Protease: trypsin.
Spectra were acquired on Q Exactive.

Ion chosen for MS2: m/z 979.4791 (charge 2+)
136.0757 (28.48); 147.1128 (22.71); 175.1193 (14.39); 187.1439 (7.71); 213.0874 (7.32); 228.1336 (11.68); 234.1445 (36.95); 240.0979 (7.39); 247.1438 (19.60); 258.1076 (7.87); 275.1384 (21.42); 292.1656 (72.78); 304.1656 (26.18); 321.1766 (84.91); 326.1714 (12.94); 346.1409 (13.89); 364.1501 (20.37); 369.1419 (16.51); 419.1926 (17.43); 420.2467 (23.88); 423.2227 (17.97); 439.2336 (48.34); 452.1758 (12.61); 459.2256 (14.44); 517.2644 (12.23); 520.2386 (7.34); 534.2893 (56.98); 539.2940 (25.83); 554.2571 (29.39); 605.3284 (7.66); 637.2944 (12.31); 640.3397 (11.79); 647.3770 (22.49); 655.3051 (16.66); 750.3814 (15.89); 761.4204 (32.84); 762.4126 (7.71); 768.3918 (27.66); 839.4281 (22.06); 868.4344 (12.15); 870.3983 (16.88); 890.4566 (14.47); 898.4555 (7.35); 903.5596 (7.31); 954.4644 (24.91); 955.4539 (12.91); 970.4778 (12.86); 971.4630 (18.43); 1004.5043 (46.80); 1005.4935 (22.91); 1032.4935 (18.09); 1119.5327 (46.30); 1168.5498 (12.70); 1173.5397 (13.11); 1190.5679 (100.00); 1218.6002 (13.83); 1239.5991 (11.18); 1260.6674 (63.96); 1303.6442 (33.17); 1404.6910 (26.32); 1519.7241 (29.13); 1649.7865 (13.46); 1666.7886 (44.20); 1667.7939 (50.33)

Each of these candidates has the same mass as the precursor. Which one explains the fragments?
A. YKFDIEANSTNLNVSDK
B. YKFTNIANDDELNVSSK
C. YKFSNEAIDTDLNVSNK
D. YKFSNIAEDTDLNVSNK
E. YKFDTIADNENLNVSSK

E = YKFDTIADNENLNVSSK. Tally of matched b and y ions: 8 for A, 10 for B, 7 for C, 7 for D and 22 for E.

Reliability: very high, 99%
Interpreted peaks: imm(Y) = 136.08, y(1) = 147.11, internal NL = 228.13, y(2) = 234.14, b(2)-NH3 = 275.14, b(2) = 292.17, y(3) = 321.18, internal FDT-H2O = 346.14, internal FDT = 364.15, y(4) = 420.25, b(3) = 439.23, y(5)-NH3 = 517.26, y(5) = 534.29, b(4) = 554.26, b(5)-H2O = 637.29, y(6) = 647.38, b(5) = 655.31, b(6)-H2O = 750.38, y(7) = 761.42, b(6) = 768.39, b(7) = 839.43, y(8) = 890.46, b(8) = 954.46, precursor-H2O++ = 970.48, y(9) = 1004.50, y(10) = 1119.53, y(11)-NH3 = 1173.54, y(11) = 1190.57, y(12) = 1303.64, y(13) = 1404.69, y(14) = 1519.72, y(15)-NH3 = 1649.79, y(15) = 1666.79, y(15) isotope = 1667.79